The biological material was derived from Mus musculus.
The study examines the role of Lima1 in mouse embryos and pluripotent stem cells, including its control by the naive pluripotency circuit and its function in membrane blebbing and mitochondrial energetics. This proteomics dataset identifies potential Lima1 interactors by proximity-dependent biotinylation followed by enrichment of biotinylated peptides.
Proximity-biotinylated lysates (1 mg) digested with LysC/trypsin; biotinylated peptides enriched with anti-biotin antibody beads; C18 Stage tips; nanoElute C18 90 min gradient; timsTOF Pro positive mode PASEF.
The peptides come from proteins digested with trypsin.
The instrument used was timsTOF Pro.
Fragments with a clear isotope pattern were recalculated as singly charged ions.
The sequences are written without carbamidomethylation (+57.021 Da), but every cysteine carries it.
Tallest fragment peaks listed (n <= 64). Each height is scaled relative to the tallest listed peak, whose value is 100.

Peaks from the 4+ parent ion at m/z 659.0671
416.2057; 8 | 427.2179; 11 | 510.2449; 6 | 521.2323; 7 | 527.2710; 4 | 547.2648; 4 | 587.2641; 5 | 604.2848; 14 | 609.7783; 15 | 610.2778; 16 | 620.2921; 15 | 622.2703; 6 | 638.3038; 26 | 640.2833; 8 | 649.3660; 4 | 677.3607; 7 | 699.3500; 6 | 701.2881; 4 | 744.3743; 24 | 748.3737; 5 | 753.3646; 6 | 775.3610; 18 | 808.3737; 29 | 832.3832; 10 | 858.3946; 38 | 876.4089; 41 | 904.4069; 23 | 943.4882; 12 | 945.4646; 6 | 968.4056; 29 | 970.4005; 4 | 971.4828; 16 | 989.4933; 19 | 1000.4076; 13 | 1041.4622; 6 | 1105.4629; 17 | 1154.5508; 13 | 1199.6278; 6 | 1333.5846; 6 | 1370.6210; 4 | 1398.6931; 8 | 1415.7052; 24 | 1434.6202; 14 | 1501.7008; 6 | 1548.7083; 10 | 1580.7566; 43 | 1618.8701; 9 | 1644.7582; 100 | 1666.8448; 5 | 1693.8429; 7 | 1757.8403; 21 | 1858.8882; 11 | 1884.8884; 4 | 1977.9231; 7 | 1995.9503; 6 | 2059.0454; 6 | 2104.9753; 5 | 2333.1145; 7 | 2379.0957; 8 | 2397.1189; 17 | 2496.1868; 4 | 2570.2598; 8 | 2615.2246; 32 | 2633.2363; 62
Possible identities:
1. HVWSQHTLPITDLHCGFGGPM[+15.9949]AR [confident]
Monoisotopic mass: 2632.2427 Da
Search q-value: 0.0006
Protein match: WD repeat-containing protein 18 (Wdr18, Q4VBE8)
Protein positions: 166-188
Taxon: Mus musculus
What each peak is: PITD internal = 427.22 | b4 = 510.24 | y5 = 547.26 | y6-17 = 587.26 | y6 = 604.28 | y11^2 = 609.78 | y11^2+i = 610.28 | b5 = 638.30 | PITDLH internal = 677.36 | b12-18^2 = 699.35 | y8-64 = 744.37 | b6 = 775.36 | y8 = 808.37 | b7-18 = 858.39 | b7 = 876.41 | y9-64 = 904.41 | y9 = 968.41 | b8-18 = 971.48 | b8 = 989.49 | y10-64 = 1041.46 | y10 = 1105.46 | y11-64 = 1154.55 | b10 = 1199.63 | y12 = 1333.58 | y13-64 = 1370.62 | b12 = 1415.71 | y13 = 1434.62 | y15-64 = 1580.76 | y15 = 1644.76 | y16-64 = 1693.84 | y16 = 1757.84 | y17 = 1858.89 | y18-18 = 1977.92 | y18 = 1995.95 | y21-64 = 2333.11 | y21-18 = 2379.10 | y21 = 2397.12 | y22 = 2496.19 | precursor = 2633.24